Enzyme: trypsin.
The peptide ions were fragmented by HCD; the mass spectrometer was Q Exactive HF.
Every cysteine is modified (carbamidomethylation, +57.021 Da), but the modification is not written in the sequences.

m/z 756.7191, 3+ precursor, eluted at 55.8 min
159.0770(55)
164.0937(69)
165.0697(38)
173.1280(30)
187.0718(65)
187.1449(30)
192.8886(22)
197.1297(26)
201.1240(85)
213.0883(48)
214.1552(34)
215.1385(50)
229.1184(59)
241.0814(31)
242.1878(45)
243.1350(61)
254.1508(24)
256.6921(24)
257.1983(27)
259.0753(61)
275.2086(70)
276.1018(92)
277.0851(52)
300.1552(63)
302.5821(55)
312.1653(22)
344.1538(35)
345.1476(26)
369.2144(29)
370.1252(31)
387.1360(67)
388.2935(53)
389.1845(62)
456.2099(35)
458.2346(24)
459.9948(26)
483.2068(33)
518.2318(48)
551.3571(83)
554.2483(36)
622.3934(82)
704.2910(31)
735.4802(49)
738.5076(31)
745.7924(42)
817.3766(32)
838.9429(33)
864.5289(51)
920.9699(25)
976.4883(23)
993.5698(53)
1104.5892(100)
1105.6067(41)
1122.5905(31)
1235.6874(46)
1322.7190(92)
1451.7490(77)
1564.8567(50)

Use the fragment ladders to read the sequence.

Given a precursor m/z of 756.7191 and a charge of 3+, the neutral mass equals 2267.135 Da.

y ladder as read from the C-terminus, with water plus a proton (19.018) as the base:
y2 275.2086: +256.1908 = possibly K + K
y3 388.2935: +113.0849 = L/I
y4 551.3571: +163.0636 = Y
y5 622.3934: +71.0363 = A
y6 735.4802: +113.0868 = L/I
y7 864.5289: +129.0487 = E
y8 993.5698: +129.0409 = E
y10 1235.6874: +242.1176 = perhaps E + L/I, or N + Q (order unknown)
y11 1322.7190: +87.0316 = S
y12 1451.7490: +129.0300 = E
What remains between the final y ion and the whole peptide (MH+)? 816.39 = a gap that this step does not resolve

Here is the b series, read from the N-terminus and starting from a proton (1.007):
b? 187.0718: +186.0645 = perhaps W, or A + D, or E + G (order unknown)
b? 300.1552: +113.0834 = L/I
b? 704.2910: +404.1358 = a gap that this step does not resolve
b? 817.3766: +113.0856 = L/I

Reading, N- to C-terminus: <gap 186.0645>L<gap 404.1358>LES<gap 242.1176>EELAYL<gap 256.1908> (unresolved stretches are given as masses). Read L as L or I.

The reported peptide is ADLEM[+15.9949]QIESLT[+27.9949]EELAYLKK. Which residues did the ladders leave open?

Gap 186.0645 -> AD (186.064)
Gap 404.1358 -> EM[+15.9949]Q (404.137)
Gap 242.1176 -> LT[+27.9949] (242.127)
Gap 256.1908 -> KK (256.190)
Total: 2267.124 Da calculated, 2267.135 Da from the precursor.

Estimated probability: 85%
Assigned peaks: 159.0770 is a2, 173.1280 is int(SL-CO), 187.0718 is b2, 201.1240 is int(SL), 215.1385 is int(LE-CO), 229.1184 is int(DL), 242.1878 is int(LK), 243.1350 is int(LE), 257.1983 is y2-H2O, 259.0753 is int(EM[+15.9949]-H2O), 275.2086 is y2, 276.1018 is int(M[+15.9949]Q), 277.0851 is int(EM[+15.9949]), 300.1552 is b3, 388.2935 is y3, 389.1845 is int(M[+15.9949]QI), 518.2318 is int(LEM[+15.9949]Q), 551.3571 is y4, 622.3934 is y5, 704.2910 is b6, 735.4802 is y6, 817.3766 is b7, 864.5289 is y7, 976.4883 is y16-NH3^2+, 993.5698 is y8, 1104.5892 is y9-H2O, 1122.5905 is y9, 1235.6874 is y10, 1322.7190 is y11, 1451.7490 is y12, 1564.8567 is y13